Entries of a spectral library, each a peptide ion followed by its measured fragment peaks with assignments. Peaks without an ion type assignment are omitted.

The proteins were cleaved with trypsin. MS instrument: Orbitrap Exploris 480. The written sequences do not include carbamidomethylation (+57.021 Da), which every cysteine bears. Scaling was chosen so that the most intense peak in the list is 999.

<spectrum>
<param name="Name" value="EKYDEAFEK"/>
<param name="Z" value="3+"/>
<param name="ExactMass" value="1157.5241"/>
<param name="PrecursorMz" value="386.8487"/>
<mz_array>120.081 129.102 130.086 136.076 147.113 240.135 258.145 276.155 403.197 423.224 494.260 518.224 536.236 605.293 647.266</mz_array>
<intensity_array>866 999 451 410 733 376 505 289 184 544 261 469 55 75 63</intensity_array>
<ann>"immonium F" "y1-H2O" "y1-NH3" "immonium Y" "y1" "b2-H2O" "b2" "y2" "b3-H2O" "y3" "y4" "b4-H2O" "b4" "y5-H2O" "b5-H2O"</ann>
</spectrum>
Probability: 0.99